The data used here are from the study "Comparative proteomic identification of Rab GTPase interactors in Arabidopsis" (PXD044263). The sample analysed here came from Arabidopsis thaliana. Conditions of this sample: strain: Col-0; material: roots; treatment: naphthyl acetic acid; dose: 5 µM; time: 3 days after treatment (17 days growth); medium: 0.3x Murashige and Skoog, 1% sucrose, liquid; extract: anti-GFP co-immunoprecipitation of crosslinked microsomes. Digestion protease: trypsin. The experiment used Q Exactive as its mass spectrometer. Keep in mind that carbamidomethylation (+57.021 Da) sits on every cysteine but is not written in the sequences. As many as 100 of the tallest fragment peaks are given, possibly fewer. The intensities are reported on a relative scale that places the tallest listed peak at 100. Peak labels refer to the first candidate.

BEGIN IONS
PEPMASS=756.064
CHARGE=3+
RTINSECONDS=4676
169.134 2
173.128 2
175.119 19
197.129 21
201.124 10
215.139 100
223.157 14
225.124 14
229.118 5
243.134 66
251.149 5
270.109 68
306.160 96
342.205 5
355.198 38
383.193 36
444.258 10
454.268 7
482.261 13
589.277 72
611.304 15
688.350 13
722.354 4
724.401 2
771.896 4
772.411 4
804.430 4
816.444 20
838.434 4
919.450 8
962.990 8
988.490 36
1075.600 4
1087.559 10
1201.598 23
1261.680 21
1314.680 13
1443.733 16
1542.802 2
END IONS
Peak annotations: int(VP-CO) (169.134), y1 (175.119), int(VP) (197.129), int(DI-CO) (201.124), a2 (215.139), b2-H2O (225.124), int(DI) (229.118), b2 (243.134), int(PGD) (270.109), y2 (306.160), b3 (342.205), int(PGDI) (383.193), int(PGDIV) (482.261), y5 (589.277), b6 (611.304), y6 (688.350), y13 2+ (722.354), b7 (724.401), y14 2+ (771.896), y7 (816.444), y18 2+ (962.990), y9 (988.490), y10 (1087.559), y11 (1201.598), b12-NH3 (1261.680), y12 (1314.680), y13 (1443.733), y14 (1542.802)
Call: ELVPGDIVELNVGDKVPADMR
Probability correct: 0.99
Mods: none
Elemental formula: C98H164N26O33S
Share of listed intensity explained: 88%
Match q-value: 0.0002
Order not fixed by the main ion series: E1-L2, P4-D6, G13-D14, P17-D19